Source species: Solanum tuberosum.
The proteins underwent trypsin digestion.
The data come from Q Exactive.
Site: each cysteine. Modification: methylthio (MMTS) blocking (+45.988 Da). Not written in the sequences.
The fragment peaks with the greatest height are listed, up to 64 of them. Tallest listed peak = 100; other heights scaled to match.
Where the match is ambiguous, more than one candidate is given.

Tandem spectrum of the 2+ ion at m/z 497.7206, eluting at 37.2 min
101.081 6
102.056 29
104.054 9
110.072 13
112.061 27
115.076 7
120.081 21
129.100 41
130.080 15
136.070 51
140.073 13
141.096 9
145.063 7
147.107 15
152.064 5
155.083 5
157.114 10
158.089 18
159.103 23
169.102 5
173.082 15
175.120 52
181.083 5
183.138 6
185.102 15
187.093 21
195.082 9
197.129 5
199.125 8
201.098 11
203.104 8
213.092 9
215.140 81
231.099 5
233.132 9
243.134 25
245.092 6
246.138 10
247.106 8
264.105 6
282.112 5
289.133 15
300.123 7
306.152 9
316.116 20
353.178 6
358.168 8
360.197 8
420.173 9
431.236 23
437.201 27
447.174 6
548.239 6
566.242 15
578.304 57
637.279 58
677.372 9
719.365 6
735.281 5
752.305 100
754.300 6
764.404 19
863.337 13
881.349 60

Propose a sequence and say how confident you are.
IEDAEMMR
Certainty: 99%
Could also be: none found

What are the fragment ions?
752.305 [y6+], 215.140 [a2+], 881.349 [y7+], 637.279 [y5+], 175.120 [y1+], 102.056 [imm(E)], 437.201 [y3+], 243.134 [b2+], 316.116 [int EDA], 566.242 [y4+], 289.133 [y2-NH3+], 863.337 [y7-H2O+], 104.054 [imm(M)], 420.173 [y3-NH3+], 735.281 [y6-NH3+]
Further peaks fit a co-eluting peptide: ETSVFANAR, charge 2, m/z 497.75; its peaks: 231.099 [b2+], 360.197 [y3+], 431.236 [y4+], 578.304 [y5+], 677.372 [y6+], 764.404 [y7+]